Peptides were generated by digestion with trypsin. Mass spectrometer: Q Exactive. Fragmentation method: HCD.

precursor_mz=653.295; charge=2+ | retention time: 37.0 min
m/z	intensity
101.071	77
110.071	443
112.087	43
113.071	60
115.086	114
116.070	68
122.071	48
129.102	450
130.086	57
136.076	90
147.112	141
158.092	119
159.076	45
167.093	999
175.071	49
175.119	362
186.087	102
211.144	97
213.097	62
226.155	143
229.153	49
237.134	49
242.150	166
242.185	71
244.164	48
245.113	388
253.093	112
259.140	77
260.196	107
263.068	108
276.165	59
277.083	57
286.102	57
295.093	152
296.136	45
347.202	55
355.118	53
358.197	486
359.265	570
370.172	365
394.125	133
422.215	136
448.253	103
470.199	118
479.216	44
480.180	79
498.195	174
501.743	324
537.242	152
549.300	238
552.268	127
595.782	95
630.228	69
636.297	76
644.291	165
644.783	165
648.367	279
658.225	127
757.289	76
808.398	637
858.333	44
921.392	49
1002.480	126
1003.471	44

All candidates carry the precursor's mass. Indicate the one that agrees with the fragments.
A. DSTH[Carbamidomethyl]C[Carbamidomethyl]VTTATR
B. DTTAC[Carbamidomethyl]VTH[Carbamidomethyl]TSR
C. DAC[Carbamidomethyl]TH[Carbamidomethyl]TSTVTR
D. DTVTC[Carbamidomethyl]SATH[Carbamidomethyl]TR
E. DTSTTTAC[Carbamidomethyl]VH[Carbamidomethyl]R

A: DSTH[Carbamidomethyl]C[Carbamidomethyl]VTTATR.

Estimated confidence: 90%
Interpreted peaks: 110.071 -> immonium H | 112.087 -> immonium R-NH3 | 158.092 -> y1-NH3 | 175.071 -> a2 | 175.119 -> y1 | 259.140 -> y2-NH3 | 276.165 -> y2 | 286.102 -> b3-H2O | 347.202 -> y3 | 448.253 -> y4 | 470.199 -> a4 | 480.180 -> b4-H2O | 498.195 -> b4 | 501.743 -> y8^2 | 549.300 -> y5 | 552.268 -> y9^2 | 595.782 -> y10^2 | 630.228 -> a5 | 644.291 -> p-H2O^2 | 644.783 -> p-NH3^2 | 648.367 -> y6 | 658.225 -> b5 | 757.289 -> b6 | 808.398 -> y7 | 858.333 -> b7 | 1002.480 -> y8